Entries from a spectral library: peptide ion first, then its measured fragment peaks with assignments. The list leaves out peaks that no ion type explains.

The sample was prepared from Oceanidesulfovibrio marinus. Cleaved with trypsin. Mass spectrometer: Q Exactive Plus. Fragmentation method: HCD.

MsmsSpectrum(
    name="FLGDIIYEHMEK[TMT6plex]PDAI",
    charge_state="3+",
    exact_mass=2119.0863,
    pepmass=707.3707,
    masses=np.array([110.072, 120.081, 136.076, 213.087, 230.170, 233.165, 261.160, 284.124, 286.139, 399.224, 415.219, 433.209, 487.308, 585.313, 731.365, 772.476, 844.449, 901.520, 930.475, 930.976, 1032.561, 1169.618]),
    heights=np.array([125, 999, 145, 35, 142, 747, 162, 32, 191, 78, 61, 48, 38, 110, 76, 61, 42, 79, 107, 136, 81, 83]),
    ion=["imm. H", "imm. F", "imm. Y", "internal PD", "whole tag", "a2", "b2", "internal PDA", "internal LGD", "internal LGDI", "y4", "b4", "internal EK[TMT6plex]", "y8²⁺", "y10²⁺", "y5", "y12²⁺", "y6", "y14²⁺", "y14²⁺ 13C", "y7", "y8"]
)
Confidence in the match: confident

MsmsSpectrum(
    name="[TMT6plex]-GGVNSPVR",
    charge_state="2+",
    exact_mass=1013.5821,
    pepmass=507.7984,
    masses=np.array([112.087, 157.108, 158.092, 175.119, 230.170, 287.192, 344.212, 354.213, 371.239, 415.286, 441.245, 458.271, 498.793, 557.325, 572.316, 616.360, 626.346, 644.356, 728.405, 812.483, 840.481]),
    heights=np.array([71, 27, 135, 999, 265, 50, 40, 207, 59, 43, 37, 43, 103, 196, 34, 84, 117, 390, 39, 101, 151]),
    ion=["imm. R-NH3", "y1-H2O", "y1-NH3", "y1", "whole tag", "b1", "b2", "y3-NH3", "y3", "a3", "y4-NH3", "y4", "parent-H2O²⁺", "b4", "y5", "a5", "b5-H2O", "b5", "y7", "a7", "b7"]
)
Confidence in the match: confident

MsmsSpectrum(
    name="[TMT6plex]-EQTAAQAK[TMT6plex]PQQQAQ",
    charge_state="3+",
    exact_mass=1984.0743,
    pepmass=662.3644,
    masses=np.array([101.071, 147.076, 200.102, 201.087, 218.113, 226.118, 230.170, 257.124, 328.161, 329.144, 354.176, 359.212, 456.219, 482.234, 487.270, 553.272, 588.319, 635.364, 643.876, 659.354, 682.314, 699.341, 730.393, 756.431, 820.458, 858.450, 884.492, 920.010, 929.486, 1127.630]),
    heights=np.array([37, 255, 32, 38, 148, 85, 189, 29, 48, 21, 101, 30, 30, 92, 38, 71, 28, 20, 999, 81, 42, 163, 64, 89, 66, 45, 80, 46, 32, 16]),
    ion=["imm. Q", "y1", "y2-H2O", "y2-NH3", "y2", "internal PQ", "whole tag", "internal QQ", "y3-H2O", "y3-NH3", "internal PQQ", "b1", "y4-H2O", "internal PQQQ", "b2", "internal PQQQA", "b3", "b8-NH3²⁺", "b8²⁺", "b4", "y6-NH3", "y6", "b5", "b10²⁺", "b11²⁺", "b6", "b12²⁺", "b13²⁺", "b7", "y8"]
)
Confidence in the match: confident